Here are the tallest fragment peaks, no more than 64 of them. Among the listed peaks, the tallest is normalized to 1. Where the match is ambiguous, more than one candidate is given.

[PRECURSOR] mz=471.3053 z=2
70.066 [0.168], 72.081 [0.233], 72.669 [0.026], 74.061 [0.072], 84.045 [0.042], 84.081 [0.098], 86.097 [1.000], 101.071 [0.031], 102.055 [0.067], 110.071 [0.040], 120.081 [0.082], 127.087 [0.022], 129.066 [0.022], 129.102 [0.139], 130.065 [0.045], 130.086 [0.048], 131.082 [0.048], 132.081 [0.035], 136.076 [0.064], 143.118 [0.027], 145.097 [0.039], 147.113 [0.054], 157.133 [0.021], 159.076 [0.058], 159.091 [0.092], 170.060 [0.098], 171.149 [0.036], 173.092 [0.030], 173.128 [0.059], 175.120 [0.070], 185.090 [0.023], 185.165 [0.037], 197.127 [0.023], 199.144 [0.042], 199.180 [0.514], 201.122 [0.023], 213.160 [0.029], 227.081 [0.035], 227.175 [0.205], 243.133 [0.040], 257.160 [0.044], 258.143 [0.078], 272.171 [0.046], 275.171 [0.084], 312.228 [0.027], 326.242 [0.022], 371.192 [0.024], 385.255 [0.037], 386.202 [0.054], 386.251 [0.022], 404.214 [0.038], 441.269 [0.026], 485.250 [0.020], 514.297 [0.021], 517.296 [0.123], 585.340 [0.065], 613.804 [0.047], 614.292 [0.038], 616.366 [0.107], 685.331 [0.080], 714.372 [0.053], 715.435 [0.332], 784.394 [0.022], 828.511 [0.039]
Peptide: IIVVLEQK - 0.99
Modifications: none; Chemical formula: C44H80N10O12; Theoretical neutral mass: 940.5957 Da; Bonds covered: 7 of 7; Observed mass: 940.596 Da; Order not fixed by the main ion series: none
Annotation:
immonium V	72.08
immonium E-H2O	84.05
immonium K-NH3	84.08
immonium L/I	86.10
immonium Q	101.07
immonium E	102.06
y1-H2O	129.10
y1-NH3	130.09
y1	147.11
int(VV-CO)	171.15
int(IV-CO)	185.17
int(VV)	199.14
a2	199.18
int(IV)	213.16
b2	227.18
int(LE)	243.13
y2-H2O	257.16
y2-NH3	258.14
y2	275.17
int(IVV)	312.23
b3	326.24
int(LEQ)	371.19
y3-H2O	386.20
y3	404.21
int(VVLE)	441.27
y4	517.30
y5	616.37
y6	715.44
y7	828.51

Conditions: The specimen is from Arabidopsis thaliana. Experimental condition: material: seedlings; time: 8 days growth, 6 h biotin labelling; medium: liquid medium; extract: streptavidin-purified biotinylated proteins, on-bead trypsin digest. The sample was digested using trypsin. Measured on Q Exactive Plus.